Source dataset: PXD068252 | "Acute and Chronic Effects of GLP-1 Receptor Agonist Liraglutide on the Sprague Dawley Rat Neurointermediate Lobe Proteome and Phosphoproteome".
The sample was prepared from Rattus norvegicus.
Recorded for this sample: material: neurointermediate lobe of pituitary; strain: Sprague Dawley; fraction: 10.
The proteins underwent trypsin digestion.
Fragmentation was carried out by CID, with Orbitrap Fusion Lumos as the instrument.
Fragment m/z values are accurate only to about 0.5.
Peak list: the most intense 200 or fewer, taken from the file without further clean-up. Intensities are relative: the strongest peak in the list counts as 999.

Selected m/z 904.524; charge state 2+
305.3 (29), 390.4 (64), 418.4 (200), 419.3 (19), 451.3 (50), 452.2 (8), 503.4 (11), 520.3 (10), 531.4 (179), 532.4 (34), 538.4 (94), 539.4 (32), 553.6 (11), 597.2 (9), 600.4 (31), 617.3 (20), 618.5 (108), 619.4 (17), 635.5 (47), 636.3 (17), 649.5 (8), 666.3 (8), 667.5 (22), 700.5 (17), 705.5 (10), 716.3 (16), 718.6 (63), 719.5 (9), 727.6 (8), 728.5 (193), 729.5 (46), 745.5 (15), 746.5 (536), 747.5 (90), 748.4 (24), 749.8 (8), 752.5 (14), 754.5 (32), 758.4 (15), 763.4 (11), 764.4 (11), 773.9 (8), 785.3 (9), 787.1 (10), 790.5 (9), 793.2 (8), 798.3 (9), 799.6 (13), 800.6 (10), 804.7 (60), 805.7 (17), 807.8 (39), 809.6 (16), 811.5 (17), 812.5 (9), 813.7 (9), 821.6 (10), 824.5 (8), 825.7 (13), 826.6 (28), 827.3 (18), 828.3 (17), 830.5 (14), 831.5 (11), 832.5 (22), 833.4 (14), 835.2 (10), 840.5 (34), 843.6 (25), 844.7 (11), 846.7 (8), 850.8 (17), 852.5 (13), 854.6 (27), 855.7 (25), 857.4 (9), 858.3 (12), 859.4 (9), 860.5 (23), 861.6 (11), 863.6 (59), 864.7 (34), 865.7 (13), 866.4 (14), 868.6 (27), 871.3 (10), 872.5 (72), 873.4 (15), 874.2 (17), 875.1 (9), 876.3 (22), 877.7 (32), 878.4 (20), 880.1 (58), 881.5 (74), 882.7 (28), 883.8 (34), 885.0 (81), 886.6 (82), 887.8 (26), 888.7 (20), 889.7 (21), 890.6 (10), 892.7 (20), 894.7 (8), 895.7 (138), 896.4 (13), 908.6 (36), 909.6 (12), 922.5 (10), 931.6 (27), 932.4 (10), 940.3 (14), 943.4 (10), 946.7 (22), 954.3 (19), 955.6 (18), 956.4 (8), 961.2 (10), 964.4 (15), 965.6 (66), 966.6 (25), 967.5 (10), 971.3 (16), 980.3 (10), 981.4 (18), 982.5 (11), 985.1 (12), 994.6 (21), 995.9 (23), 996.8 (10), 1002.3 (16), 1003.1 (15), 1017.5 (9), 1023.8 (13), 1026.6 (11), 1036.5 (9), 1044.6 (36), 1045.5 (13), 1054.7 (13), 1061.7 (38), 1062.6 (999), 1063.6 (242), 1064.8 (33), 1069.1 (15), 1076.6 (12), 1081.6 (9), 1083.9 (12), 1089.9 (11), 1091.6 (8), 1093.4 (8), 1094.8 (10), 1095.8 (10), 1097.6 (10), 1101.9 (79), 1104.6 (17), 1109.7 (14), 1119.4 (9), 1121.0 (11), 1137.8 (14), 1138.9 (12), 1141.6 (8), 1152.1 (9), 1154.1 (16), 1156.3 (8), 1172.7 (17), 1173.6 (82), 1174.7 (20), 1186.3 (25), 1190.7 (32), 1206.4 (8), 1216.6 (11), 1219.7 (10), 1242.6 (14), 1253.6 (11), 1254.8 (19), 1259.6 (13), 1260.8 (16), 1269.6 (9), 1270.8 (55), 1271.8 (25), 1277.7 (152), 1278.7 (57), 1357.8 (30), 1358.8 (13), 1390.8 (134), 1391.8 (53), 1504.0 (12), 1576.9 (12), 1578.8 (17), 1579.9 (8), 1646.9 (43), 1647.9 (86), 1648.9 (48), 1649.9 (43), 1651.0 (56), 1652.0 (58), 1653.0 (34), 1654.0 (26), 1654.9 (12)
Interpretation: [TMTpro]-IISQPGPGSESK[TMTpro]
Probability: 0.99
Not ruled out: nothing close
Mods: a TMTpro tag on the N-terminus and a TMTpro tag on K12
Theoretical neutral mass: 1807.0337 Da
Share of listed intensity explained: 57%
Bonds covered: 10 of 11
Organism: Rattus norvegicus
Residues the ladder does not order: P7-G8
Ions assigned:
1062.6 → y8
746.5 → b4
1063.6 → y8 13C
418.4 → b1
728.5 → b4-H2O
531.4 → b2
1277.7 → y10
895.7 → precursor-H2O++
1390.8 → y11
618.5 → b3
538.4 → y2
747.5 → b4 13C
1173.6 → y9-NH3
965.6 → y7
390.4 → a1
718.6 → a4
1278.7 → y10 13C
1270.8 → b10
1391.8 → y11 13C
451.3 → y1
1044.6 → y8-H2O
908.6 → y6
532.4 → b2 13C
754.5 → y4
1190.7 → y9
539.4 → y2 13C
600.4 → b3-H2O
1357.8 → b11
826.6 → b5-NH3
1271.8 → b10 13C
966.6 → y7 13C
843.6 → b5
667.5 → y3
1174.7 → y9-NH3 13C
419.3 → b1 13C
619.4 → b3 13C
1045.5 → y8-H2O 13C
1358.8 → b11 13C
909.6 → y6 13C
844.7 → b5 13C
452.2 → y1 13C